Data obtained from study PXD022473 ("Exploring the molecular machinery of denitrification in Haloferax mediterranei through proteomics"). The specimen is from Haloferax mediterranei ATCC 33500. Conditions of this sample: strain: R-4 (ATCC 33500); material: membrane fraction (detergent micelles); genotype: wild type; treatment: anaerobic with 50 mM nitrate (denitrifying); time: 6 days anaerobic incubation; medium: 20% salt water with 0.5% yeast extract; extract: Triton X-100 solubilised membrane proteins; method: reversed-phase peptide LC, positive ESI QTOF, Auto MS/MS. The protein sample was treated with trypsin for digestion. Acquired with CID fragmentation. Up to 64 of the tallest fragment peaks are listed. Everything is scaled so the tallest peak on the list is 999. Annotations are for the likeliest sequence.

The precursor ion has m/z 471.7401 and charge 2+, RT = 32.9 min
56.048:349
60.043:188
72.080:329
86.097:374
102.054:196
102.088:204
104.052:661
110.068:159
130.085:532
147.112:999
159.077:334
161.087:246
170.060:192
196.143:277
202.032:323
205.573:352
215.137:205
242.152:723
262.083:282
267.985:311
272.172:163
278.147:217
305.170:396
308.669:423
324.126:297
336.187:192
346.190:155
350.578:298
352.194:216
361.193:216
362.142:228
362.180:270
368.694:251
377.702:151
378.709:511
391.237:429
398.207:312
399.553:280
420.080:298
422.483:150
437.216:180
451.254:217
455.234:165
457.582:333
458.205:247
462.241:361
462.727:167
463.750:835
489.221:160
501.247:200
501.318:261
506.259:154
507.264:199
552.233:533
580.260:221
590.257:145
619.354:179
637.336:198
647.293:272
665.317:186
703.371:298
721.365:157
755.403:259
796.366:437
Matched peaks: 147.112 y1, 104.052 M immonium, 552.233 b5, 130.085 y1-NH3, 378.709 y6^2+, 796.366 b7, 391.237 y3, 86.097 L/I immonium, 159.077 a2, 324.126 b3, 278.147 y2, 102.054 E immonium, 665.317 b6, 437.216 b4, 619.354 y5, 462.727 parent-H2O^2+, 110.068 H immonium, 506.259 y4
Sequence: GEHLDIMK (confidence 0.99)
Elemental formula: C40H67N11O13S
Calculated mass: 941.4641 Da
Error: +1.7 ppm
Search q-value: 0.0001
Observed mass: 941.466 Da
Residues the ladder does not order: G1-E2